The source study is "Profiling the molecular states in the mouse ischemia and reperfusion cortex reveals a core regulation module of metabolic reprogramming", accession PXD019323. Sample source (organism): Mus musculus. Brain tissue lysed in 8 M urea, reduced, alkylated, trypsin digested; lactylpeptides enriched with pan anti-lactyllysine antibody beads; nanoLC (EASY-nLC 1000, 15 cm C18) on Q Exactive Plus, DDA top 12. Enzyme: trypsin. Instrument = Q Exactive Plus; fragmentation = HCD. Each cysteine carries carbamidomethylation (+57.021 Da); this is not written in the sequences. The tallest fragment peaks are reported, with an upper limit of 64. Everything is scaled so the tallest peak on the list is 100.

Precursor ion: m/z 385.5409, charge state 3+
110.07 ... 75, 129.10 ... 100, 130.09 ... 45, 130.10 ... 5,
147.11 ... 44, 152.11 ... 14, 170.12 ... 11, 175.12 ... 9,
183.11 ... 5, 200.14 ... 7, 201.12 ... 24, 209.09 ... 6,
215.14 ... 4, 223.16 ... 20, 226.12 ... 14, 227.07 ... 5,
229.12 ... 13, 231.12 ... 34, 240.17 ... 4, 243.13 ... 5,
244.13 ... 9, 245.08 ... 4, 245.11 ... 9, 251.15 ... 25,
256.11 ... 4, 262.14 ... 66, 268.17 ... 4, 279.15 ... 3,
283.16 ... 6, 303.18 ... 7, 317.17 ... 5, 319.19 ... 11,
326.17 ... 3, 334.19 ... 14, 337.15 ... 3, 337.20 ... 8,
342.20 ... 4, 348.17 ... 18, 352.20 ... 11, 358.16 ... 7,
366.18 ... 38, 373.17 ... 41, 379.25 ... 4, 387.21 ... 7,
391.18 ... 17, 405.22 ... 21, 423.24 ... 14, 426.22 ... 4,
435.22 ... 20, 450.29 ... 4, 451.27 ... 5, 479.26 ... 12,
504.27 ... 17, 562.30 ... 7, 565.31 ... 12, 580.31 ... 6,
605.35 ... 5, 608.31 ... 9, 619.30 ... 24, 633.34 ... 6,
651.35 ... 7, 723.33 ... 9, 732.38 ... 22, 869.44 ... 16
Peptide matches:
1. AK(hib)HLDIEDK, probability 85%
PTMs: hydroxyisobutyrylation on K2
Molecular formula: C50H83N13O18
Calculated mass: 1153.5979 Da
Intensity explained: 75%
Backbone bonds with an ion: 7 of 8
Taxon: Mus musculus
Ion assignments:
- 110.07: imm. H
- 129.10: y1-H2O
- 130.09: y1-NH3
- 130.10: y1-H2O M+1
- 147.11: y1
- 201.12: internal LD-CO
- 215.14: internal IE-CO
- 223.16: internal HL-CO
- 227.07: internal ED-H2O
- 229.12: internal LD
- 243.13: internal IE
- 244.13: y2-H2O
- 245.08: internal ED
- 245.11: y2-NH3
- 251.15: internal HL
- 262.14: y2
- 268.17: b2-H2O
- 326.17: b5^2
- 342.20: internal LDI
- 352.20: internal K(hib)H
- 358.16: internal DIE
- 366.18: internal HLD
- 373.17: y3-H2O
- 391.18: y3
- 405.22: b3-H2O
- 423.24: b3
- 426.22: y7-H2O^2
- 435.22: y7^2
- 479.26: internal HLDI
- 504.27: y4
- 580.31: internal K(hib)HLD
- 619.30: y5
- 633.34: b5-H2O
- 651.35: b5
- 732.38: y6
- 869.44: y7